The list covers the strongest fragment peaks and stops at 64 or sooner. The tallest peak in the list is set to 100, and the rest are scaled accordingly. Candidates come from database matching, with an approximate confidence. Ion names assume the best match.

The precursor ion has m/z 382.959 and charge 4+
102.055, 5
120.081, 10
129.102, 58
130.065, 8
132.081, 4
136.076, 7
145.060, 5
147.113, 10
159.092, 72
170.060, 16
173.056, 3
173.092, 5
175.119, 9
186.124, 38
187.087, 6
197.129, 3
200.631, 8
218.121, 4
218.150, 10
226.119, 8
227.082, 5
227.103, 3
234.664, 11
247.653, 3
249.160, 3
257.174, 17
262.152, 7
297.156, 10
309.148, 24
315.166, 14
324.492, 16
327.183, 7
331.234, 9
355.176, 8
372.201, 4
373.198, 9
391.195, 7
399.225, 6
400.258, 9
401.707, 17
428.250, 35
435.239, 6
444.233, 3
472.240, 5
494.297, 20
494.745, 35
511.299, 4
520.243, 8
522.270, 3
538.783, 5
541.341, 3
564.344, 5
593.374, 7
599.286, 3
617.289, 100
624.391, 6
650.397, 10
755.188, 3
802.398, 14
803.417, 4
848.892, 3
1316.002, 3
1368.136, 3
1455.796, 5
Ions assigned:
175.119,y1
262.152,y2
391.195,y3
520.243,y4
617.289,y5
309.148,y5²⁺
373.198,y6²⁺
802.398,y7
401.707,y7²⁺
494.745,y8²⁺
186.124,b2
315.166,b3
428.250,b4
541.341,b5
599.286,y5-H2O
297.156,b3-H2O
400.258,a4
227.103,internal-PE
372.201,internal-WGK
102.055,Imm-E
159.092,Imm-W
Hits:
* GKELLWGKPEESR, 0.99
Modified residues: none
Calculated monoisotopic mass: 1527.8045 Da
Intensity explained: 55%
Species: Homo sapiens
Observed mass: 1527.807 Da

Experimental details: Organism: Homo sapiens. Digestion was done with trypsin. The technique used to fragment the peptides was HCD.